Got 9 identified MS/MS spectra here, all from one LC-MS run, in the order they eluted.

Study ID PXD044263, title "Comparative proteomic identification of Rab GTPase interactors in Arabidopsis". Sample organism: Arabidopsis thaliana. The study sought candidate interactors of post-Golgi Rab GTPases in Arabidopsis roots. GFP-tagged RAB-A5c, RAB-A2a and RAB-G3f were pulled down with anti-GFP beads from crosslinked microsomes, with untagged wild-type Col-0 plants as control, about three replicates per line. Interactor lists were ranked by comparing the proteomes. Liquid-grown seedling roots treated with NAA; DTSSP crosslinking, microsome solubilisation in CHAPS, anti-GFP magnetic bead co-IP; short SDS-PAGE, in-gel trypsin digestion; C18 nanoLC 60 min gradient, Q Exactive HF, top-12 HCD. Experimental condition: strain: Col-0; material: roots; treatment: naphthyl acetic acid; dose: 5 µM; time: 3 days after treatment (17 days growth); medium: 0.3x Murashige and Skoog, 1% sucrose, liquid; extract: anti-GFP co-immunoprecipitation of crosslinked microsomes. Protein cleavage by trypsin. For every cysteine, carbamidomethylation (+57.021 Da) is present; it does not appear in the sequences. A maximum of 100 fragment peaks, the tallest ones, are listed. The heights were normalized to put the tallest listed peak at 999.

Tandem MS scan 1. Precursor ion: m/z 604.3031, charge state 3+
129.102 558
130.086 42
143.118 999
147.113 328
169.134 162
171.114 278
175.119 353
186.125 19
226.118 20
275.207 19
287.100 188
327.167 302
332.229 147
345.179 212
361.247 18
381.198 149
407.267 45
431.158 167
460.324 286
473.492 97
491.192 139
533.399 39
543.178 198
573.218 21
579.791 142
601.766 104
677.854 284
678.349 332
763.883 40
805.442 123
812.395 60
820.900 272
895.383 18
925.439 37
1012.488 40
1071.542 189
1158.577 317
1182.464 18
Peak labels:
147.113	y1 +K
275.207	y2 +K
332.229	y3 +G
460.324	y4 +K
805.442	y7 +TED
1071.542	y9 +HE
1158.577	y10 +S
579.791	y10++
677.854	y12++ +PV
820.900	y15++ +DGN
171.114	b2 +AV
129.102	y1-H2O
130.086	y1-NH3
812.395	y15-NH3++
143.118	a2
186.125	int KG
287.100	int DGN
678.349	y12++ iso1
Putative peptide: AVDGNPVSHETEDKGKK, probability 0.99
Measured neutral mass: 1809.887 Da

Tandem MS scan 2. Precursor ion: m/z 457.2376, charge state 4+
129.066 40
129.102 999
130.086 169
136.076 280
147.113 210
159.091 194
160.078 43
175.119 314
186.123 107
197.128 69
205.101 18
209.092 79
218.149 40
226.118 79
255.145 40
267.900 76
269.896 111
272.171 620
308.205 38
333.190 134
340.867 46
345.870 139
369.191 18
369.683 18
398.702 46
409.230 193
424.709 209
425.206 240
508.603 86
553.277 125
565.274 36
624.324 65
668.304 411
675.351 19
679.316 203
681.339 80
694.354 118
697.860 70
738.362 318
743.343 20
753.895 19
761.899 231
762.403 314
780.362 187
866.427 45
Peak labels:
175.119	y1 +R
272.171	y2 +P
409.230	y3 +H
624.324	y5 +SQ
681.339	y6 +G
738.362	y7 +G
369.683	y7++
866.427	y8 +Q
255.145	y2-NH3
424.709	y8-H2O++
425.206	y8-NH3++
136.076	imm. Y
Putative peptide: VKQYAEQIQGGSQHPR, probability 0.90
Measured neutral mass: 1824.921 Da

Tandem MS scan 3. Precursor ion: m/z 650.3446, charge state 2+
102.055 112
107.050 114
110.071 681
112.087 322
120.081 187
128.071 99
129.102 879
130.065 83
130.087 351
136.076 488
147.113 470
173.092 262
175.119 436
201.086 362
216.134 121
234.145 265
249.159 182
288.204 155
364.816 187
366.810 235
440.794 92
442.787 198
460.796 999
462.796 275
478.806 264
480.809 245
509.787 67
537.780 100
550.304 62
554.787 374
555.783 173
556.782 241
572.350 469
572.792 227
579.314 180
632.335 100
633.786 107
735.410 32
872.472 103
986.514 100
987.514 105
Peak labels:
147.113	y1 +K
234.145	y2 +S
579.314	y5 +PTF
735.410	y6 +R
872.472	y7 +H
986.514	y8 +N
550.304	y9++ +L
201.086	b2 +EA
129.102	y1-H2O
130.087	y1-NH3
216.134	y2-H2O
102.055	a1
173.092	a2
110.071	imm. H
112.087	imm. R-NH3
120.081	imm. F
987.514	y8 iso1
Putative peptide: EALNHRPTFSK, probability 0.99
Measured neutral mass: 1298.675 Da

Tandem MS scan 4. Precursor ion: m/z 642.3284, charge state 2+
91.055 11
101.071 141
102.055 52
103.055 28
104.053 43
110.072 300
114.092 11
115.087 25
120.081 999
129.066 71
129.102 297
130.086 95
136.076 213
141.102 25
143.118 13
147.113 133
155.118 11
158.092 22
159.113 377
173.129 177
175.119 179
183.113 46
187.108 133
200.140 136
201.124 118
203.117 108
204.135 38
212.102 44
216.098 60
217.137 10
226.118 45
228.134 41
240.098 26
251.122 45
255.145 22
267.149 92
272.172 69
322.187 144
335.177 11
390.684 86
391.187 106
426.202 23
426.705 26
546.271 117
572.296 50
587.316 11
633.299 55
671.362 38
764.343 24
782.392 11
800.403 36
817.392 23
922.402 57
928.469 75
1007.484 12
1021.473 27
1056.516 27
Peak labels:
175.119	y1 +R
272.172	y2 +P
572.296	y4 +WN
671.362	y5 +V
800.403	y6 +E
928.469	y7 +Q
1056.516	y8 +Q
228.134	b2 +NL
158.092	y1-NH3
255.145	y2-NH3
782.392	y6-H2O
200.140	a2
101.071	imm. Q
102.055	imm. E
Putative peptide: NLQQEVWNPR, probability 0.90
Measured neutral mass: 1282.642 Da

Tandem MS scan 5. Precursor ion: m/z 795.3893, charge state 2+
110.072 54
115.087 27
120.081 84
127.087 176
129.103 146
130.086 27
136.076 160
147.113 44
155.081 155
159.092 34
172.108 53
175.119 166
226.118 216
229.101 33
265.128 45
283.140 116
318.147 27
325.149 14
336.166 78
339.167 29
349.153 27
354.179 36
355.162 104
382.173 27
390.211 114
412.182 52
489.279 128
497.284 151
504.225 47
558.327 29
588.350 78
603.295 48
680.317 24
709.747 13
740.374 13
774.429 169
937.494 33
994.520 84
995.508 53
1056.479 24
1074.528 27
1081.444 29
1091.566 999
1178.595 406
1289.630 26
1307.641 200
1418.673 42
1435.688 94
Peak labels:
175.119	y1 +R
390.211	y4 +SGA
489.279	y5 +V
588.350	y6 +V
774.429	y7 +W
937.494	y8 +Y
994.520	y9 +G
1091.566	y10 +P
1178.595	y11 +S
1307.641	y12 +E
1435.688	y13 +Q
155.081	b2 +GP
283.140	b3 +Q
412.182	b4 +E
1074.528	y10-NH3
1289.630	y12-H2O
1418.673	y13-NH3
265.128	b3-H2O
127.087	a2
226.118	int PQ
318.147	int PGY
355.162	int PQE
504.225	int PGYW
603.295	int PGYWV
136.076	imm. Y
159.092	imm. W
Putative peptide: GPQESPGYWVVSGAR, probability 0.99
Measured neutral mass: 1588.764 Da

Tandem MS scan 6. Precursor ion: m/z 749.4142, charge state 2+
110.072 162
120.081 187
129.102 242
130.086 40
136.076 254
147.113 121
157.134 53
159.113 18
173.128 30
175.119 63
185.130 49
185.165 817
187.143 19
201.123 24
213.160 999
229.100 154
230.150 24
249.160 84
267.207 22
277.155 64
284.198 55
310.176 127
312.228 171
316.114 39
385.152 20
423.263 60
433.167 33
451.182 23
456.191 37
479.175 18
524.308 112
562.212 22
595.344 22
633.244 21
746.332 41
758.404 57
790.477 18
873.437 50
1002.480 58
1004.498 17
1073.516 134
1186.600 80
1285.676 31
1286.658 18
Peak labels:
147.113	y1 +K
310.176	y2 +Y
423.263	y3 +L
524.308	y4 +T
595.344	y5 +A
758.404	y6 +Y
873.437	y7 +D
1002.480	y8 +E
1073.516	y9 +A
1186.600	y10 +I
1285.676	y11 +V
213.160	b2 +VL
312.228	b3 +V
129.102	y1-H2O
130.086	y1-NH3
185.165	a2
157.134	int IA-CO
185.130	int IA
249.160	int LY-CO
277.155	int LY
284.198	int VIA
316.114	int AED
451.182	int DYAT
479.175	int AEDY
136.076	imm. Y
Putative peptide: VLVIAEDYATLYK, probability 0.99
Measured neutral mass: 1496.814 Da

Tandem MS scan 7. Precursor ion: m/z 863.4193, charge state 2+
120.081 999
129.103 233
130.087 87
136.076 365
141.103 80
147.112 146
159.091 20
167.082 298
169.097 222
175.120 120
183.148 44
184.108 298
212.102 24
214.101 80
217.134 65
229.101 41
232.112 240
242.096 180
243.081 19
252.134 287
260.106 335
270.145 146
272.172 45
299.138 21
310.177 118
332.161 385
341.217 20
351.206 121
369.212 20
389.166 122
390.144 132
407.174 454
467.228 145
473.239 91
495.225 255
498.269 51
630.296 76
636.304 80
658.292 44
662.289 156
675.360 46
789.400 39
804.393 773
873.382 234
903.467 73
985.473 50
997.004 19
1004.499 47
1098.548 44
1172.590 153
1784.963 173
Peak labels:
147.112	y1 +K
310.177	y2 +Y
473.239	y3 +Y
636.304	y4 +Y
804.393	y6 +PA
903.467	y7 +V
1004.499	y8 +T
1172.590	y10 +PA
260.106	b2 +QM
407.174	b3 +F
129.103	y1-H2O
130.087	y1-NH3
242.096	b2-H2O
243.081	b2-NH3
389.166	b3-H2O
390.144	b3-NH3
232.112	a2
141.103	int PA-CO
169.097	int PA
252.134	int PAT-H2O
270.145	int PAT
332.161	int PAY
369.212	int PATV
495.225	int PAYY
120.081	imm. F
136.076	imm. Y
Putative peptide: QMFFPATVPAYYYK, probability 0.99
Measured neutral mass: 1724.824 Da

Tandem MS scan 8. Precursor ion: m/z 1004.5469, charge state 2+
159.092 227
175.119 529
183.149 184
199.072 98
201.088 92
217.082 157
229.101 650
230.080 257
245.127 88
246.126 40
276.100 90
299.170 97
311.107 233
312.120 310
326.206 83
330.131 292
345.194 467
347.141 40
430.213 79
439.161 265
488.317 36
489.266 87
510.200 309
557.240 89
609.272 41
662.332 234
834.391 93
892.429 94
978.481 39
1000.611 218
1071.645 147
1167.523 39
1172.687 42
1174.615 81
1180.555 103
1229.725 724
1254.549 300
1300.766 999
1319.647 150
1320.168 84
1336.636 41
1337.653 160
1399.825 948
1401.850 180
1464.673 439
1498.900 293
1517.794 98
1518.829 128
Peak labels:
175.119	y1 +R
488.317	y4 +SLL
1000.611	y10
1071.645	y11 +A
1172.687	y12 +T
1229.725	y13 +G
1300.766	y14 +A
1399.825	y15 +V
1498.900	y16 +V
311.107	b2 +YM(ox)
439.161	b3 +Q
510.200	b4 +A
609.272	b5 +V
276.100	int M(ox)Q
299.170	int QAV
Putative peptide: YM(ox)QAVVAGTAGSGVLVSLLR, probability 0.99
Measured neutral mass: 2007.079 Da

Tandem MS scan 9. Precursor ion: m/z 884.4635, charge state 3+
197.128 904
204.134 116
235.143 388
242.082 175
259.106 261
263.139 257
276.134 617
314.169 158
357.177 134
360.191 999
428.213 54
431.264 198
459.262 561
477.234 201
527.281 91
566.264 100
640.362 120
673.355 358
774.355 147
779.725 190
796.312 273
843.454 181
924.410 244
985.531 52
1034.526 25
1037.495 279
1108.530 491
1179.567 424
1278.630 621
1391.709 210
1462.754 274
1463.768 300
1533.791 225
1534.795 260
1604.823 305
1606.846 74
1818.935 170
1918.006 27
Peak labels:
204.134	y2 +GK
566.264	y6
796.312	y8 +DD
924.410	y9 +K
1037.495	y10 +L
1108.530	y11 +A
1179.567	y12 +A
1278.630	y13 +V
1391.709	y14 +I
1462.754	y15 +A
1533.791	y16 +A
1604.823	y17 +A
1818.935	y19 +DV
1918.006	y20 +V
276.134	b2 +FQ
843.454	y18-H2O++
259.106	b2-NH3
197.128	int PV
235.143	int VY-CO
263.139	int VY
314.169	int VVD
357.177	int DVAA
360.191	int PVY
459.262	int PVYV
477.234	int YVVD
673.355	int PVYVVD
1463.768	y15 iso1
1534.795	y16 iso1
Putative peptide: FQPVYVVDVAAAIVAALKDDGSSMGK, probability 0.99
From protein: NADH dehydrogenase [ubiquinone] 1 alpha subcomplex subunit 9, mitochondrial (At2g20360, Q9SK66); Taxon: Arabidopsis thaliana; Measured neutral mass: 2650.369 Da